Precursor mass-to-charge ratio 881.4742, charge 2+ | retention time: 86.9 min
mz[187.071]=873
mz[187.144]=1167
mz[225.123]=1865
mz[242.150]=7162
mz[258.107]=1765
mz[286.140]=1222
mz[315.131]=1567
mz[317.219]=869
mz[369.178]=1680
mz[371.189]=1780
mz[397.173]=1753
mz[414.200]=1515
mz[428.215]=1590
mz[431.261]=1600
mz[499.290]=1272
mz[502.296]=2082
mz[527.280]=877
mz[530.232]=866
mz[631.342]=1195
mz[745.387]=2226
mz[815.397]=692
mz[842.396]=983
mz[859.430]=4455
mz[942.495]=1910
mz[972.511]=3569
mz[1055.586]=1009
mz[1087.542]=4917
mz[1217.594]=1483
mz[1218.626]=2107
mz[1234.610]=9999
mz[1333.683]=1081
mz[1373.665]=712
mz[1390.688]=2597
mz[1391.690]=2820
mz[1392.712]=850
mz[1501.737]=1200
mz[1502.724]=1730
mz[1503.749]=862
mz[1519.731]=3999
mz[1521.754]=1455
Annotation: 942.50 -> y9 | 1055.59 -> y10 +L | 1218.63 -> y11 +Y | 1502.72 -> b14 | 187.14 -> a2
Match: TLESLYLGSNHISSIK - 90%
Precursor error: +1.7 ppm
Matched intensity: 10%
Species: Mus musculus
Further peaks fit a co-eluting peptide: IQEGVFDINNEANGIK (2+), giving 242.15 -> b2 | 317.22 -> y3 | 371.19 -> b3 | 428.22 -> b4 | 431.26 -> y4 | 502.30 -> y5 | 527.28 -> b5 | 631.34 -> y6 | 745.39 -> y7 | 859.43 -> y8 | 972.51 -> y9 | 1087.54 -> y10 | 1234.61 -> y11 | 1333.68 -> y12 | 1390.69 -> y13 | 1519.73 -> y14

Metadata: In terms of species, the sample is from Mus musculus. Protease: trypsin. MS instrument: Orbitrap Exploris 480 | fragmentation: HCD.